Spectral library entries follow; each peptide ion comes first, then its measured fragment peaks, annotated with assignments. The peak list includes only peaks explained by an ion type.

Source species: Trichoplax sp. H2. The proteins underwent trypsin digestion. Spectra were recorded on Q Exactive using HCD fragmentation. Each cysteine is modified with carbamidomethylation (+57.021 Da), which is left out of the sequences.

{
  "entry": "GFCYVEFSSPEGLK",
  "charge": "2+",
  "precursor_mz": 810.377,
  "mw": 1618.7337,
  "ms2": [[120.081, 414, "imm F"], [133.043, 999, "imm C(cam)"], [136.076, 432, "imm Y"], [147.112, 243, "y1"], [177.102, 476, "a2"], [205.097, 150, "b2"], [300.155, 134, "int(EGL)"], [317.218, 278, "y3"], [365.128, 806, "b3"], [543.316, 674, "y5"], [630.345, 370, "y6"], [717.376, 610, "y7"], [864.445, 682, "y8"], [975.477, 119, "y9-H2O"], [993.479, 702, "y9"], [1092.557, 638, "y10"], [1255.620, 124, "y11"]]
}
Estimated confidence: 99%

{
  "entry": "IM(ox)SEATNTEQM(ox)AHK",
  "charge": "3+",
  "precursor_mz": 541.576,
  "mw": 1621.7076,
  "ms2": [[129.102, 950, "y1-H2O"], [130.086, 508, "y1-NH3"], [147.113, 631, "y1"], [197.128, 477, "b2-CH4SO"], [261.126, 999, "b2"], [266.163, 522, "y2-H2O"], [284.171, 578, "y2"], [288.119, 541, "int(SEA)"], [355.209, 333, "y3"], [364.117, 325, "int(M(ox)SE)"], [438.244, 118, "y4-CH4SO"], [479.210, 114, "y8-NH3²⁺"], [487.722, 137, "y8²⁺"], [502.242, 335, "y4"], [538.246, 286, "y9²⁺"], [566.308, 144, "y5-CH4SO"], [573.769, 257, "y10²⁺"], [613.274, 278, "y5-NH3"], [630.303, 524, "y5"], [649.800, 146, "y12-CH4SO²⁺"], [681.800, 446, "y12²⁺"], [695.349, 308, "y6-CH4SO"], [759.347, 394, "y6"], [796.395, 165, "y7-CH4SO"], [860.397, 368, "y7"], [957.413, 109, "y8-NH3"], [974.437, 293, "y8"], [1011.490, 132, "y9-CH4SO"], [1075.483, 128, "y9"], [1146.522, 156, "y10"]]
}
Estimated confidence: 99%

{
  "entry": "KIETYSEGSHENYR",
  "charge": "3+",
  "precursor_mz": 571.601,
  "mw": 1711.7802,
  "ms2": [[84.045, 116, "imm E-H2O"], [84.081, 999, "imm K-NH3"], [86.097, 175, "imm L/I"], [101.107, 22, "a1"], [102.055, 90, "imm E"], [110.071, 243, "imm H"], [129.112, 22, "imm R"], [136.075, 246, "imm Y"], [158.093, 19, "y1-NH3"], [175.119, 87, "y1"], [225.159, 17, "b2-NH3"], [242.186, 27, "b2"], [359.666, 117, "y5²⁺"], [403.183, 21, "y6²⁺"], [431.691, 57, "y7²⁺"], [452.224, 63, "y3"], [487.204, 17, "y8-H2O²⁺"], [539.721, 21, "y9²⁺"], [581.267, 102, "y4"], [621.259, 34, "y10²⁺"], [662.788, 24, "y11-H2O²⁺"], [671.784, 36, "y11²⁺"], [718.319, 78, "y5"], [727.297, 88, "y12-H2O²⁺"], [736.303, 74, "y12²⁺"], [736.805, 79, "y12²⁺ iso1"], [792.847, 21, "y13²⁺"], [793.347, 28, "y13²⁺ iso1"], [862.377, 85, "y7"], [1078.449, 29, "y9"]]
}
Estimated confidence: 99%